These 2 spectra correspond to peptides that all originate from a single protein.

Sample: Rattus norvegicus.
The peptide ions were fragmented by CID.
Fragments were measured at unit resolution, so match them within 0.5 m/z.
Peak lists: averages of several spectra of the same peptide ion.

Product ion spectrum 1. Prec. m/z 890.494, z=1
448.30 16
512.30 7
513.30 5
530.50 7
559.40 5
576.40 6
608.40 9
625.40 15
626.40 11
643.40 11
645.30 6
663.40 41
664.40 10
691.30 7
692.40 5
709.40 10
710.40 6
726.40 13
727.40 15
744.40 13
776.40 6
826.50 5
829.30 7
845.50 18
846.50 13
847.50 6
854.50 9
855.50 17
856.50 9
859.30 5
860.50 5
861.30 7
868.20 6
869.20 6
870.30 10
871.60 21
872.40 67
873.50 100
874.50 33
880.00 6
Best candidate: NISQSLTK
Conf.: 99%
Not ruled out: none in contention
Fragment ions: prec-NH3 873.50; prec-H2O 872.40; y6 663.40; y4 448.30; b6-H2O 625.40; b7 744.40; b7-H2O 726.40; b6 643.40; y6 iso1 664.40; b5-H2O 512.30; y5 576.40

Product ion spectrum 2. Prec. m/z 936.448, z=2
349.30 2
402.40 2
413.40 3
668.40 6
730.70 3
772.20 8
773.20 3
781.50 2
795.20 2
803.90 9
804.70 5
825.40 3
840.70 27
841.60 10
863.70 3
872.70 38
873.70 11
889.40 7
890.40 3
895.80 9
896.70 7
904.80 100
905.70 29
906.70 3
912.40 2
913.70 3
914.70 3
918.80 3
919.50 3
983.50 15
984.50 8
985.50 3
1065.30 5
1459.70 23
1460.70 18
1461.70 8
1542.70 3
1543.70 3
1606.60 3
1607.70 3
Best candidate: KHM[Oxidation]PYTDAMIHEVQR
Conf.: 99%
Not ruled out: none in contention
Fragment ions: y14 2+ 872.70; y12 1459.70; y12 iso1 1460.70; y8 983.50; y13 2+ 803.90; y8 iso1 984.50; b7 889.40; y5 668.40; b7 iso1 890.40; y13 1606.60; y12 2+ 730.70; y13 iso1 1607.70; b3 413.40; y6 781.50; y7 912.40; y3 402.40

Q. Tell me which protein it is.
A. Cytochrome P450 2C7 (Cyp2c7, P05179).

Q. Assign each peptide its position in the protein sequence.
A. NISQSLTK (49-56), KHMPYTDAMIHEVQR (343-357).

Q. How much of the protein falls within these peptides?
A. 5% coverage, from 23 of 490 residues.